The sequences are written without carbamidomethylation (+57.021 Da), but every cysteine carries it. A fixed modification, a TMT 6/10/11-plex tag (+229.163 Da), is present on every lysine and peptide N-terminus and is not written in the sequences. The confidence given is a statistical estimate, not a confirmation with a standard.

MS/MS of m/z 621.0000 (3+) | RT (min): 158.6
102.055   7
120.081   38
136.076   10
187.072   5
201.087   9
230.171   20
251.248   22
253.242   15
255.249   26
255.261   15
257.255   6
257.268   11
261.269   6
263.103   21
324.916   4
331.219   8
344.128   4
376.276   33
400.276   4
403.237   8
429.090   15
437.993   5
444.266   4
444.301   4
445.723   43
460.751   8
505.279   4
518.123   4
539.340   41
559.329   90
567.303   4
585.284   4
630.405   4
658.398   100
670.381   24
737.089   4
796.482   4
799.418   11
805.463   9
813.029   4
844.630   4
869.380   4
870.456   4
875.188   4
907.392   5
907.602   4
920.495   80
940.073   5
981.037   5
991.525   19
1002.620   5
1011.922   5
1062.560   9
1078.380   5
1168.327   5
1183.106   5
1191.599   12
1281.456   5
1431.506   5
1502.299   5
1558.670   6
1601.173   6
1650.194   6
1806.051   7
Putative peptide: TLDVFDAAEMYK
Est. probability: 99%
Chemical formula: C79[13C]8H135N15[15N]2O25S; Calculated monoisotopic mass: 1859.9745 Da; Precursor mass error: +2.0 ppm; Backbone bonds with an ion: 11 of 11; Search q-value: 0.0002; Species: Cyprinodon variegatus; Neutral mass: 1859.978 Da
Ion assignments: 102.055 = imm(E); 120.081 = imm(F); 136.076 = imm(Y); 187.072 = int. DA; 201.087 = int. AE; 230.171 = intact tag; 263.103 = int. FD; 331.219 = b1; 376.276 = y1; 444.301 = b2; 539.340 = y2; 559.329 = b3; 630.405 = a4; 658.398 = b4; 670.381 = y3; 799.418 = y4; 805.463 = b5; 870.456 = y5; 920.495 = b6; 991.525 = b7; 1062.560 = b8; 1191.599 = b9

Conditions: The sample was prepared from Cyprinodon variegatus. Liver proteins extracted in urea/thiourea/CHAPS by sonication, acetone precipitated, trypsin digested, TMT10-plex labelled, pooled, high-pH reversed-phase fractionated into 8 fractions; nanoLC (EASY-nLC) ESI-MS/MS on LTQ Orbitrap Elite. Experimental condition: run type: fraction series; material: liver; sex: male; TMT mix: 5 ethinyl estradiol 100 ng/L pools and 5 solvent control (DMSO) pools; time: 7 days exposure. Protease for the digest: trypsin. The measurements were made on LTQ Orbitrap Elite.